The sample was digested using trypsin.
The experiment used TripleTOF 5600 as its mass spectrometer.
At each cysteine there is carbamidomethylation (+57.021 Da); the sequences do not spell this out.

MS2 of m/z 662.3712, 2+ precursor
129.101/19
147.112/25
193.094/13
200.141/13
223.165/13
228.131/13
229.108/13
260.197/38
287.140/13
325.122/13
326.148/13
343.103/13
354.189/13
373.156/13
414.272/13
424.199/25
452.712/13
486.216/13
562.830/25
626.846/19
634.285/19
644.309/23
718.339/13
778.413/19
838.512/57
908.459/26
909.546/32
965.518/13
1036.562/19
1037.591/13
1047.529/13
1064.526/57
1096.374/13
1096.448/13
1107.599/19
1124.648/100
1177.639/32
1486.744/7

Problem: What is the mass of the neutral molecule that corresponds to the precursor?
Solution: The value is 1322.728 Da, the product of (m/z − 1.00728) and 2.

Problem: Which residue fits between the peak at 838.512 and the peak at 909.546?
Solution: Taking the difference yields 71.034, in agreement with alanine (A), residue mass 71.037.

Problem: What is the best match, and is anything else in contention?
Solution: AQSQAHLATGVIK
Est. probability: 99%
Also possible: nothing close

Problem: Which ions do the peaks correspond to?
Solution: 147.11 (y1), 260.20 (y2), 838.51 (y8), 909.55 (y9), 1037.59 (y10), 1124.65 (y11), 562.83 (y11^2), 626.85 (y12^2), 287.14 (b3), 908.46 (b9), 1177.64 (b12), 129.10 (y1-H2O), 1107.60 (y11-NH3), 1047.53 (b11-NH3)